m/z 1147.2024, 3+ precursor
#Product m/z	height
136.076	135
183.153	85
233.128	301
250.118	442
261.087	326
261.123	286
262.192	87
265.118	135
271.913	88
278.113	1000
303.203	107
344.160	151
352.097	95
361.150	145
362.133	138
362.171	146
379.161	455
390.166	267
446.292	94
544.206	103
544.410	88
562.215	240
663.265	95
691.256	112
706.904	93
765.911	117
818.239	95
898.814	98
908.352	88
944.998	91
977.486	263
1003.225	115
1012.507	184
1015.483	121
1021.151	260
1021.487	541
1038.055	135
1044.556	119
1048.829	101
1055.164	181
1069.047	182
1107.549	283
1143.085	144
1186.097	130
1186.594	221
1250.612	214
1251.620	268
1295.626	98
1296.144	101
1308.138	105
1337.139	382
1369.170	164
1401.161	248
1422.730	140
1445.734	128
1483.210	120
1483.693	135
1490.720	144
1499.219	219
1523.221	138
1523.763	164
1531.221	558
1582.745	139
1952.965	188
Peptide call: NYTPYEGDESFLAGATEATTTLWDKVM(ox)EGVK - 90%
Modifications: oxidation on M27
Chemical formula: C152H227N35O54S
Theoretical neutral mass: 3438.5813 Da
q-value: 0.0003
Protein: Formate acetyltransferase 1 (pflB, P09373)
Location: 33-63
Protein's organism: Escherichia coli
Observed mass: 3438.585 Da
What each peak is: Imm-Y (136.076), internal PY-CO (233.128), a(2) (250.118), b(2)-NH3 (261.087), internal PY (261.123), internal YT (265.118), b(2) (278.113), y(3) (303.203), internal YTP-H2O (344.160), b(3)-H2O (361.150), b(3)-NH3 (362.133), internal YTP (362.171), b(3) (379.161), internal PYE (390.166), internal PYEGD (562.215), internal PYEGDE (691.256), y(19)^2 (1012.507), y(28)^3 (1021.151), y(28)^3+i (1021.487), y(20)^2 (1069.047), y(9) (1107.549), y(22)^2 (1186.097), y(22)^2+i (1186.594), y(23)^2 (1250.612), y(24)^2 (1308.138), y(26)-CH4SO^2 (1369.170), y(26)^2 (1401.161), y(12) (1422.730), y(28)-CH4SO^2 (1499.219), y(28)^2 (1531.221), y(18) (1952.965)

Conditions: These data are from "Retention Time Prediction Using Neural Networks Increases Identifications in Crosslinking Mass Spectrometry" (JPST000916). Organism: Escherichia coli. Experimental condition: material: Fanconi anaemia monoubiquitin ligase complex; extract: SCX fractionation; fraction: SCX 25 to 28. Cleavage enzyme: trypsin. These spectra were measured on Q Exactive.